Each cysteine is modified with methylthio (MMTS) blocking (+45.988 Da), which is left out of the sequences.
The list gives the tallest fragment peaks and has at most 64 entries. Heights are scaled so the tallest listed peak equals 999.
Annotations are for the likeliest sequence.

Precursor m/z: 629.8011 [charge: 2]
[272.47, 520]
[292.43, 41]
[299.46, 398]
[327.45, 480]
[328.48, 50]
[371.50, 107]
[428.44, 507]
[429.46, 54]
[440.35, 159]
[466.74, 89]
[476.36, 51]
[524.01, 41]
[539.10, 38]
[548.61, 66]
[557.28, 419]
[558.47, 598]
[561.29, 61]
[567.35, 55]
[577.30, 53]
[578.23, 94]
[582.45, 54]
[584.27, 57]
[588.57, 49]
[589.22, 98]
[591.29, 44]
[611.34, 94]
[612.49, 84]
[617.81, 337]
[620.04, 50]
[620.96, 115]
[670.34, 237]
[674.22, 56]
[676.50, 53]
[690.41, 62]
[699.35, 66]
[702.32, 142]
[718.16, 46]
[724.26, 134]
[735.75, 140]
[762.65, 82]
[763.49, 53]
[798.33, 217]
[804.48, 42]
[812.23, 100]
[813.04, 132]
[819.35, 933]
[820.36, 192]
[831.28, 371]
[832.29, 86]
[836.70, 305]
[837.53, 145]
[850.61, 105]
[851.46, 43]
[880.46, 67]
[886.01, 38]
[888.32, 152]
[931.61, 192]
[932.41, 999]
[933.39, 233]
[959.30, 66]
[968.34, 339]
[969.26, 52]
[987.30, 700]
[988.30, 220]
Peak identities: 557.28: y(5); 670.34: y(6) +L; 819.35: y(7) +C; 932.41: y(8) +I; 466.74: y(8)^2; 589.22: b(4); 702.32: b(5) +L; 831.28: b(6) +E; 888.32: b(7) +G; 987.30: b(8) +V; 561.29: a(4); 620.96: parent-H2O^2; 820.36: y(7) isotope; 832.29: b(6) isotope; 933.39: y(8) isotope; 988.30: b(8) isotope
Assignment: YYICLEGVPR (almost certain, 99%)
Modifications: only the fixed ones | Bonds covered: 7 of 9 | Neutral mass: 1257.588 Da

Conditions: This sample is of Bemisia tabaci origin. The sample: material: whole adult insects; medium: cotton seedlings. The proteins underwent trypsin digestion. Measured on LTQ Orbitrap Velos. Fragment m/z values are accurate only to about 0.5.